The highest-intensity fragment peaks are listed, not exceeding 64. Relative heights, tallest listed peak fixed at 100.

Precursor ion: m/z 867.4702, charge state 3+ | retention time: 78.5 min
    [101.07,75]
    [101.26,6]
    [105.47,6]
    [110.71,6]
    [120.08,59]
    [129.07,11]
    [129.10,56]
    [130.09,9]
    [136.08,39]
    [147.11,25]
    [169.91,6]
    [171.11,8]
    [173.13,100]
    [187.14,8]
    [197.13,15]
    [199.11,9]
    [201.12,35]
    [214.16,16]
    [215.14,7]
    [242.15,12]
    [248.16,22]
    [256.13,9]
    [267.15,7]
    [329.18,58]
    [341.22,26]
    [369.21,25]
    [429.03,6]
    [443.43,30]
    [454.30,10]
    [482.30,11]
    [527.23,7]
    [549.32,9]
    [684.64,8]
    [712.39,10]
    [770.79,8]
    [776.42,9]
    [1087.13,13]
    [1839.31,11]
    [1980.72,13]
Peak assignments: {"y1 +K": 147.11, "y2 +T": 248.16, "y5 +STL": 549.32, "y6 +Y": 712.39, "b2 +TV": 201.12, "b3 +Q": 329.18, "y1-18": 129.10, "y1-17": 130.09, "a2": 173.13, "GL internal": 171.11, "TL-28 internal": 187.14, "TL-18 internal": 197.13, "PT internal": 199.11, "QL-28 internal": 214.16, "TL internal": 215.14, "QL internal": 242.15, "PTG internal": 256.13, "VQL internal": 341.22, "LPTG internal": 369.21, "PTGLL internal": 482.30, "imm. Q": 101.07, "imm. F": 120.08, "imm. Y": 136.08}
Best candidate: TVQLPTGLLKIEDDAFFYSTLTK
Posterior probability: 0.90
Competing matches: none found
Intensity explained: 80% | Backbone bonds with an ion: 6 of 22 | Measured neutral mass: 2599.389 Da | Order taken from the database: T1-V2, L4-F17, S19-L21

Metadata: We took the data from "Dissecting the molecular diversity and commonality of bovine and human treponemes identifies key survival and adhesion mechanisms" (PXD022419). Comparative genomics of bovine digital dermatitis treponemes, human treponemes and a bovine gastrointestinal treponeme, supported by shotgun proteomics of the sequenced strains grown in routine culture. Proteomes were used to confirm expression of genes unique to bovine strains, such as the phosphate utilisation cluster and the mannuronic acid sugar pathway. The sample: material: cell pellet. Protease for the digest: trypsin. The peptides were measured on Q Exactive.